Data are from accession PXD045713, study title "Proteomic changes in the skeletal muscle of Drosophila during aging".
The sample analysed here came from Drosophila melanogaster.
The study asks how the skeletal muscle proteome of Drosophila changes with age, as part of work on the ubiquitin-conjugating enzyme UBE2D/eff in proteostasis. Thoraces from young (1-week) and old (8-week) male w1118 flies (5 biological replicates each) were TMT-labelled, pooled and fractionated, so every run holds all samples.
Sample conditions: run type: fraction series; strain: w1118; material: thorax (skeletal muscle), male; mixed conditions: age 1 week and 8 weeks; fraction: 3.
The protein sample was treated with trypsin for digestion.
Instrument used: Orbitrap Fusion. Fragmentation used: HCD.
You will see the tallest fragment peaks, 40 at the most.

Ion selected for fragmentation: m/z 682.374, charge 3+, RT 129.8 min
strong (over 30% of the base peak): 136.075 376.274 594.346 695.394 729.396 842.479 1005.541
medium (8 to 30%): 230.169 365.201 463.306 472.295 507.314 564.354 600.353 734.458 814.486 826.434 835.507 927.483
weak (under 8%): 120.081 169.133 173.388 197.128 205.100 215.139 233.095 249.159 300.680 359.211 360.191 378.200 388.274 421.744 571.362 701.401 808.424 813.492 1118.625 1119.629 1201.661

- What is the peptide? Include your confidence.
  * [TMT6plex]-ELQEIYLTMTSMK[TMT6plex]: 99%

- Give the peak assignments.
  729.396 [b4] | 842.479 [b5] | 376.274 [y1] | 695.394 [y4] | 594.346 [y3] | 136.075 [imm Y] | 1005.541 [b6] | 507.314 [y2] | 230.169 [cleaved tag] | 600.353 [b3] | 826.434 [y5] | 927.483 [y6] | 814.486 [a5] | 472.295 [b2] | 360.191 [internal YLT-H2O] | 197.128 [internal LT-H2O] | 701.401 [a4] | 205.100 [internal TM-CO] | 1119.629 [b7+i] | 233.095 [internal TM] | 359.211 [b1] | 215.139 [internal LT] | 1201.661 [b8-H2O] | 378.200 [internal YLT] | 1118.625 [b7] | 808.424 [y5-H2O]

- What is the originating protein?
  Muscle-specific protein 300 kDa (Msp300, M9MRD1), residues 10572 to 10584.